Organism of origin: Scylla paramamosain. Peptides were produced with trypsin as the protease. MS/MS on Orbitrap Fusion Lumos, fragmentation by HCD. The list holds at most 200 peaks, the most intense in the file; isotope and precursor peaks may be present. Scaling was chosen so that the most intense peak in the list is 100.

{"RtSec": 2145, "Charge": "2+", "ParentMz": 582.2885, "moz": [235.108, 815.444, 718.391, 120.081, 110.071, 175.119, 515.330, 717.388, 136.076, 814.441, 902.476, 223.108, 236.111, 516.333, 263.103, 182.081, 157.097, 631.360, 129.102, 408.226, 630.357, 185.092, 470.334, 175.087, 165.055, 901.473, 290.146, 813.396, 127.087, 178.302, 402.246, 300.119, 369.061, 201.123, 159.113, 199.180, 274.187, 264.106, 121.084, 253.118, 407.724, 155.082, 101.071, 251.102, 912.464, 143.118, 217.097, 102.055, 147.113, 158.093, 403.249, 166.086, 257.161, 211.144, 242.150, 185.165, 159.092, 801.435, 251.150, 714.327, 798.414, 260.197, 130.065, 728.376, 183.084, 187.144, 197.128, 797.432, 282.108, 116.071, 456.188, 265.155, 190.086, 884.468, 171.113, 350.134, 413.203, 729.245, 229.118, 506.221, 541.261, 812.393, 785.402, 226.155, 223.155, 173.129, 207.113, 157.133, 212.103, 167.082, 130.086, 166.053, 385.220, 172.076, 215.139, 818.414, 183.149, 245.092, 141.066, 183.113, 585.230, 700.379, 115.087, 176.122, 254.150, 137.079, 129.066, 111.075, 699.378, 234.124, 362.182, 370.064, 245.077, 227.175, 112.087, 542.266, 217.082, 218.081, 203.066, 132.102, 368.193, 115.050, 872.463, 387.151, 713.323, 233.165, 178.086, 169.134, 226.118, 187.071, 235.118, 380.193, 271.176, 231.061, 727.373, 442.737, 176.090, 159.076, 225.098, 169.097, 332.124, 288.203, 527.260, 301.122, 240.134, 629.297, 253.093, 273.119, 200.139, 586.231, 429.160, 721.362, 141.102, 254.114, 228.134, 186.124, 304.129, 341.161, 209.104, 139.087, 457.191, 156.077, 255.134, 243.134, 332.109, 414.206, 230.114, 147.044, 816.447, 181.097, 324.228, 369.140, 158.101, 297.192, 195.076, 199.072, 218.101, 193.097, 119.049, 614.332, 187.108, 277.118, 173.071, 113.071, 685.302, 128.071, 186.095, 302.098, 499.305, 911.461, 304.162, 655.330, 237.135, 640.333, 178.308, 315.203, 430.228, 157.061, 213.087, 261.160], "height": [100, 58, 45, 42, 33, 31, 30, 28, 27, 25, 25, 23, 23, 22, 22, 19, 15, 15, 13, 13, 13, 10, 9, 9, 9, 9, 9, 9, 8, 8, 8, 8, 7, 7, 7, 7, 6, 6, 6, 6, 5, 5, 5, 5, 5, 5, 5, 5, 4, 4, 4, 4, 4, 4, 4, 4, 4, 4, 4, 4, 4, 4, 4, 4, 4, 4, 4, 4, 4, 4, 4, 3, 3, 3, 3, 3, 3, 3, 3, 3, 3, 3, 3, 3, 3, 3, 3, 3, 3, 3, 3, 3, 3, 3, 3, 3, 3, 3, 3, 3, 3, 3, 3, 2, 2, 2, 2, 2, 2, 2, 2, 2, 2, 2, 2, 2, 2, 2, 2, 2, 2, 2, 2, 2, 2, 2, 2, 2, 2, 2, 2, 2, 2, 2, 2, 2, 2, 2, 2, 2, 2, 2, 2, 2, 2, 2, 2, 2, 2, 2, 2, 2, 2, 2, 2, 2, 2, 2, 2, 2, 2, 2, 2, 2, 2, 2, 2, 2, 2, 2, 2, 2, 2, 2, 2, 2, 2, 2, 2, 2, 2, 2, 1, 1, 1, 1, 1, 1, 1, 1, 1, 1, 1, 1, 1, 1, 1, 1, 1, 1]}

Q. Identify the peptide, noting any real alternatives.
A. DFSPSDLQVR [99%]

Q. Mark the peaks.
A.
imm. Q 101.071
imm. R-NH3 112.087
imm. F 120.081
imm. F+i 121.084
y(1)-NH3 158.093
y(1) 175.119
y(1)+i 176.122
a(2) 235.108
a(2)+i 236.111
b(2)-H2O 245.092
y(2)-NH3 257.161
b(2) 263.103
b(2)+i 264.106
y(2) 274.187
internal-PSD-H2O 282.108
internal-PSD 300.119
internal-PSD+i 301.122
b(3)-H2O 332.124
b(3) 350.134
y(3)-NH3 385.220
internal-SPSD 387.151
y(3) 402.246
y(3)+i 403.249
y(7)^2 407.724
internal-PSDL 413.203
internal-PSDL+i 414.206
y(4) 515.330
internal-PSDLQ 541.261
internal-PSDLQ+i 542.266
y(5) 630.357
internal-PSDLQV 640.333
y(6)-H2O 699.378
y(6) 717.388
y(7) 814.441
y(8) 901.473

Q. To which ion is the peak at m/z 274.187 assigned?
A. The identity of the m/z 274.187 peak is y(2): the last 2 residues (VR), charge 1+.